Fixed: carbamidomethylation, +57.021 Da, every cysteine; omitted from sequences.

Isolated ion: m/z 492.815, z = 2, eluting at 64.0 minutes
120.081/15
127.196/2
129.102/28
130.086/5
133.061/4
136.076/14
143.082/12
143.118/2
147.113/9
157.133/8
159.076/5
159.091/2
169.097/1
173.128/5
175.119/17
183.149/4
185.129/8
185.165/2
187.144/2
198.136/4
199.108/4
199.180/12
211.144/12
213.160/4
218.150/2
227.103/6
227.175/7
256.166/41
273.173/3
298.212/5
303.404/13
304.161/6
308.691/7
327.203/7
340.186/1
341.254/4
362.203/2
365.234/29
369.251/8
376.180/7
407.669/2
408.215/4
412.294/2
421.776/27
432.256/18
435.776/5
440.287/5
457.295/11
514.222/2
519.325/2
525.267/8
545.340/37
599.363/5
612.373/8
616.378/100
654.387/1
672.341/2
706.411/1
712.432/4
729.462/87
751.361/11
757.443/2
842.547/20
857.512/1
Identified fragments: [(143.082, "b(2)"), (157.133, "internal AI-CO"), (175.119, "y(1)"), (185.129, "internal AI"), (199.180, "internal IL-CO"), (227.175, "internal IL"), (256.166, "b(3)"), (273.173, "y(4)++"), (298.212, "internal AIL"), (304.161, "y(2)"), (308.691, "y(5)++"), (341.254, "a(4)"), (365.234, "y(6)++"), (369.251, "b(4)"), (412.294, "a(5)"), (421.776, "y(7)++"), (432.256, "y(3)"), (440.287, "b(5)"), (457.295, "y(8)++"), (545.340, "y(4)"), (616.378, "y(5)"), (712.432, "y(6)-NH3"), (729.462, "y(6)"), (842.547, "y(7)")]
Top candidate: AAILALKER
Confidence: confident, 99%
Not ruled out: none close
Chemical formula: C44H81N13O12
Calculated monoisotopic mass: 983.6128 Da
Intensity explained: 69%
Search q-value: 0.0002
Protein: Histone H3 (2, A0A2B4S651)
Location: 138-146
Residues whose order the peaks leave open: none

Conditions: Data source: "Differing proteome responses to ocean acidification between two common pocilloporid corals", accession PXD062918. Taxon: Stylophora pistillata. Digestion enzyme: trypsin. Acquired with HCD fragmentation.